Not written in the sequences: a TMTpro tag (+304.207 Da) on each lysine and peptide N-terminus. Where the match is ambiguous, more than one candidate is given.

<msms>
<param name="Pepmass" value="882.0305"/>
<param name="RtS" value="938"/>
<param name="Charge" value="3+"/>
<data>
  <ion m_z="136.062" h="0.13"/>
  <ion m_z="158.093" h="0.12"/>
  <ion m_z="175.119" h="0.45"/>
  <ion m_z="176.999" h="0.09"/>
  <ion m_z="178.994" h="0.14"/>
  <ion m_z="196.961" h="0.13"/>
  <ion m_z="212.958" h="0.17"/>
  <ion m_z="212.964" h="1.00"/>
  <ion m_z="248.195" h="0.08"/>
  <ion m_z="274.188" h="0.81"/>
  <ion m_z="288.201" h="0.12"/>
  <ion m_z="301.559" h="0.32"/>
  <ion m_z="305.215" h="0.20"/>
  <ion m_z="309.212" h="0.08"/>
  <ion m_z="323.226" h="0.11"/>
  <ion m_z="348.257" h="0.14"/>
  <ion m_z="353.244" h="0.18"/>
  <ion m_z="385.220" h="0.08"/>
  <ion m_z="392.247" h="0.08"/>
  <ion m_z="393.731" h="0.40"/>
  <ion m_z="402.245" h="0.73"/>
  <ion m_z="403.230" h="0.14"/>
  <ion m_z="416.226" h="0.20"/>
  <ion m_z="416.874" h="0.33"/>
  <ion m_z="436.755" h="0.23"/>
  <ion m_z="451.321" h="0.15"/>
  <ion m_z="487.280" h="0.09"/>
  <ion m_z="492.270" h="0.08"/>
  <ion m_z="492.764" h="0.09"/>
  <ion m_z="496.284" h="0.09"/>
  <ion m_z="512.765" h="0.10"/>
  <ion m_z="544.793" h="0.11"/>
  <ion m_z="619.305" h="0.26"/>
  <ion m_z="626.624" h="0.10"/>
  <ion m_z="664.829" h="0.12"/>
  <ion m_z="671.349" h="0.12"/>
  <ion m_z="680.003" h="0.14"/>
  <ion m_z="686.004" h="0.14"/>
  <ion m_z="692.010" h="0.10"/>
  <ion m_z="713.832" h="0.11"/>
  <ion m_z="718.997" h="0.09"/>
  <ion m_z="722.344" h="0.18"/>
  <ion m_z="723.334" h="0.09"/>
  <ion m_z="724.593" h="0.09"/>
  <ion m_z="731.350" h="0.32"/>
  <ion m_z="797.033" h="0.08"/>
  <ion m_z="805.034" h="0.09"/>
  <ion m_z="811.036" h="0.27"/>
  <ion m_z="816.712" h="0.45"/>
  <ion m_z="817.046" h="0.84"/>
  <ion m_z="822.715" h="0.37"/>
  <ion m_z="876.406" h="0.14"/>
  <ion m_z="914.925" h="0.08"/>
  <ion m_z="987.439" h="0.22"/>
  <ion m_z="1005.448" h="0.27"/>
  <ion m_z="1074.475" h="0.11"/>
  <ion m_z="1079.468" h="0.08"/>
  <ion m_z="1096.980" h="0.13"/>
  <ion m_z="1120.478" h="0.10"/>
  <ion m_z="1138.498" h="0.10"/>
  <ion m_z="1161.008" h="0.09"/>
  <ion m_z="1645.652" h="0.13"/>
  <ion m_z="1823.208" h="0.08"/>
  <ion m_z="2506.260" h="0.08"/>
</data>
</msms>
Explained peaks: 158.093: y_1-NH3, 175.119: y_1, 274.188: y_2, 305.215: cleaved tag, 309.212: b_2^2+, 385.220: y_3-H2O, 393.731: b_4-NH3^2+, 402.245: b_4^2+, 403.230: y_3, 436.755: b_5-H3PO4^2+, 619.305: y_5, 876.406: y_7, 987.439: y_8-H2O, 1005.448: y_8, 1120.478: y_9
Peptide matches:
- RRADS[Phospho]ES[Phospho]EEDEQESEEVR - high, 98%
Theoretical neutral mass: 2643.0659 Da; Share of listed intensity explained: 33%; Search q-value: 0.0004; Organism: Mus musculus; Measured neutral mass: 2643.070 Da; Residues whose order the peaks leave open: R1-R2, A3-D4, S5-E9, Q12-E13, S14-E15

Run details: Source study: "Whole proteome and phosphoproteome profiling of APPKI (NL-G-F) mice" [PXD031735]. organism=Mus musculus. Conditions of this sample: material: brain. Enzyme: trypsin. Mass spectrometer: Q Exactive HF. Fragmentation method: HCD.